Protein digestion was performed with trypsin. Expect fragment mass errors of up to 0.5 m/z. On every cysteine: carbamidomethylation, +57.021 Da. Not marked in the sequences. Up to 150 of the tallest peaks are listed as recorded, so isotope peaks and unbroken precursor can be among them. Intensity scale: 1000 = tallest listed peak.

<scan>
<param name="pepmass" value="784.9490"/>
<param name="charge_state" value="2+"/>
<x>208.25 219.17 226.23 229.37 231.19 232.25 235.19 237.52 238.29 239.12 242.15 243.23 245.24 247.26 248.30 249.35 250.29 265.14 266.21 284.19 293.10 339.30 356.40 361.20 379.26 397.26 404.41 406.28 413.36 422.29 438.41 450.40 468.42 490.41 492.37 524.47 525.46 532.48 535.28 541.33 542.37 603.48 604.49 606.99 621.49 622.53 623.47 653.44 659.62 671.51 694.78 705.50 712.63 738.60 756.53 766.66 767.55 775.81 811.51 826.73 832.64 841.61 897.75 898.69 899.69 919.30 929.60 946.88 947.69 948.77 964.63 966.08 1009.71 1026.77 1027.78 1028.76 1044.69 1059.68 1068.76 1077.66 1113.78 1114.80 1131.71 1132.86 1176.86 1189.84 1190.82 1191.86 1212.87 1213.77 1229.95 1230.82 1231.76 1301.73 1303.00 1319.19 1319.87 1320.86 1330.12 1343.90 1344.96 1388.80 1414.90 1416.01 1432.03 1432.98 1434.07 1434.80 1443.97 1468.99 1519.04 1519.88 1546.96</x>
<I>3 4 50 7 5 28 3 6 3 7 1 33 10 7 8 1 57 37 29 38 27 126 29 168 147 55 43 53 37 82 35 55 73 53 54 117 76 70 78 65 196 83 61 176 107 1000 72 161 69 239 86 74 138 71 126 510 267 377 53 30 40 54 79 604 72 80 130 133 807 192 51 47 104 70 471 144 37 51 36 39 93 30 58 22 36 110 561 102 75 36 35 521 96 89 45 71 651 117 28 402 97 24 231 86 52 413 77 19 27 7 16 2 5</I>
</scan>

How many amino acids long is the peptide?
The peptide is 13 residues long.

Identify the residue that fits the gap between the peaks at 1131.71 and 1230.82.
Spacing 99.11 -> valine (V), residue mass 99.07.

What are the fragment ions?
y2 +AK[Label:13C(6)15N(2)] 226.23 | y3 +I 339.30 | y4 +V 438.41 | y6 +PS 622.53 | y8 +LY 898.69 | y9 +E 1027.78 | y10 +Y 1190.82 | y11 +E 1319.87 | y12 +L 1432.98 | b2 +K[Label:13C(6)15N(2)]L 250.29 | b3 +E 379.26 | b4 +Y 542.37 | b5 +E 671.51 | b7 +LY 947.69 | b8 +P 1044.69 | b9 +S 1131.71 | b10 +V 1230.82 | b11 +I 1343.90 | b12 +A 1414.90 | y9-18 1009.71 | b2-18 232.25 | b4-18 524.47 | b5-18 653.44 | b6-18 766.66 | b7-18 929.60 | b8-18 1026.77 | b9-18 1113.78 | b10-18 1212.87 | parent-18(2+) 775.81 | y6+i 623.47 | y8+i 899.69 | b7+i 948.77 | y9+i 1028.76 | b9+i 1132.86 | y10+i 1191.86 | b10+i 1231.76 | y11+i 1320.86 | b11+i 1344.96 | b12+i 1416.01 | y12+i 1434.07

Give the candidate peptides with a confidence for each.
1. K[Label:13C(6)15N(2)]LEYELYPSVIAK[Label:13C(6)15N(2)] (prob. 99%)

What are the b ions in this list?
b2, b3, b4, b5, b7, b8, b9, b10, b11 and b12.